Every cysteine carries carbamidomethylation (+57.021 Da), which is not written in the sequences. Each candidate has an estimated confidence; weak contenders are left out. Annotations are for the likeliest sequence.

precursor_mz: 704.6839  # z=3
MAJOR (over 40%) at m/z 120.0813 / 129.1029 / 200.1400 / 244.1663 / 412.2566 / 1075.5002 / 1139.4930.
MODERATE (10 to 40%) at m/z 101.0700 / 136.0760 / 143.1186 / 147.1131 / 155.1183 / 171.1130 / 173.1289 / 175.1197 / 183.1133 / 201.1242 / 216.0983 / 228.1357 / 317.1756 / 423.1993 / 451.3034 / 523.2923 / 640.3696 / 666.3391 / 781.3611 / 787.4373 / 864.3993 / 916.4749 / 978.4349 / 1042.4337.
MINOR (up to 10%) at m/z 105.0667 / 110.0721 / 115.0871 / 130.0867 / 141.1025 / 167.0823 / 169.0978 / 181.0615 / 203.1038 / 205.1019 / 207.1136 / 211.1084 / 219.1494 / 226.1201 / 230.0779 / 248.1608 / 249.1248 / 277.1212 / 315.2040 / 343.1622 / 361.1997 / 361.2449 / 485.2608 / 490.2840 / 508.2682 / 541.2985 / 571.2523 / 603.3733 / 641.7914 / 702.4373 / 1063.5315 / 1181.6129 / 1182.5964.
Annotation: 147.1131: y1 +K | 244.1663: y2 +P | 315.2040: y3 +A | 412.2566: y4 +P | 541.2985: y5 +E | 640.3696: y6 +V | 787.4373: y7 +F | 916.4749: y8 +E | 201.1242: b2 +IS | 129.1029: y1-H2O | 130.0867: y1-NH3 | 523.2923: y5-H2O | 183.1133: b2-H2O | 173.1289: a2 | 141.1025: int(PA-CO) | 169.0978: int(PA) | 216.0983: int(SQ) | 230.0779: int(ND) | 249.1248: int(FE-CO) | 277.1212: int(FE) | 571.2523: int(FFEF) | 101.0700: imm(Q) | 120.0813: imm(F)
Possible peptides:
- ISQENDKSFFEFVEPAPK | confident
Mods: none | Molecular formula: C97H142N22O31 | Monoisotopic mass: 2111.0211 Da | Matched intensity: 51% | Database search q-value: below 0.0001
Probable second peptide in the scan: GLVPNM[Oxidation]DSAFWR/2 at m/z 704.84, with 171.1130: b2 | 175.1197: y1 | 361.1997: y2 | 508.2682: y3 | 666.3391: y5 | 781.3611: y6 | 1139.4930: y9

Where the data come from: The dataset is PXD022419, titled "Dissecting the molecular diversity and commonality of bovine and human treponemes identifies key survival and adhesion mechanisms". Experimental condition: material: cell pellet. The protein sample was treated with trypsin for digestion. Run on Q Exactive.